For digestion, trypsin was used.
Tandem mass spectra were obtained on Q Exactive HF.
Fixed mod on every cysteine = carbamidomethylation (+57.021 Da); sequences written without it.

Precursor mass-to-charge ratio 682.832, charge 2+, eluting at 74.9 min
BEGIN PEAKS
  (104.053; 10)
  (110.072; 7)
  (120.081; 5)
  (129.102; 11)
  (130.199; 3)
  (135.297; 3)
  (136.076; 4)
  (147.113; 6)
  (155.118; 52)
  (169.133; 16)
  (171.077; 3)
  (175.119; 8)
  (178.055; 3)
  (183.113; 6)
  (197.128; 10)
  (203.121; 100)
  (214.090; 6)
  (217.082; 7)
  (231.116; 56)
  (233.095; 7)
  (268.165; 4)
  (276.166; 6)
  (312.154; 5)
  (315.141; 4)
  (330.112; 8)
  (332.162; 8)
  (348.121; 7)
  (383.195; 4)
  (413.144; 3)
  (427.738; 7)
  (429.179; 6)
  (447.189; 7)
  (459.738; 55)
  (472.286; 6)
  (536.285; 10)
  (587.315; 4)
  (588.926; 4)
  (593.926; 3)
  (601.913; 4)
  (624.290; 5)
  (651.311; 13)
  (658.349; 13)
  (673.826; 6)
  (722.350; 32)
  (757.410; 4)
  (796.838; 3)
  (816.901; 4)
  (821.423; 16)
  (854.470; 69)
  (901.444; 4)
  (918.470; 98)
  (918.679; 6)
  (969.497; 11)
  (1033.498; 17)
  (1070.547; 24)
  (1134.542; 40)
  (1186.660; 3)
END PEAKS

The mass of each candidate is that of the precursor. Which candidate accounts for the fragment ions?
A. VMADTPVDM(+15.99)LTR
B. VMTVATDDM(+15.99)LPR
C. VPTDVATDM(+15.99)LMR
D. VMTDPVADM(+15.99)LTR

D, peptide VMTDPVADM(+15.99)LTR.

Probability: 0.99
Labelled peaks: 104.053 immonium M, 169.133 PV-CO internal, 175.119 y1, 197.128 PV internal, 203.121 a2, 217.082 TD internal, 231.116 b2, 233.095 MT internal, 268.165 PVA internal, 276.166 y2, 312.154 DPV internal, 330.112 MTD-H2O internal, 332.162 b3, 348.121 MTD internal, 427.738 y8-CH4SO(2+), 429.179 b4-H2O, 447.189 b4, 459.738 y8(2+), 472.286 y4-CH4SO, 536.285 y4, 587.315 y5-CH4SO, 624.290 y11-H2O(2+), 651.311 y5, 658.349 y6-CH4SO, 673.826 parent-H2O(2+), 722.350 y6, 821.423 y7, 854.470 y8-CH4SO, 901.444 y8-NH3, 918.470 y8, 969.497 y9-CH4SO, 1033.498 y9, 1070.547 y10-CH4SO, 1134.542 y10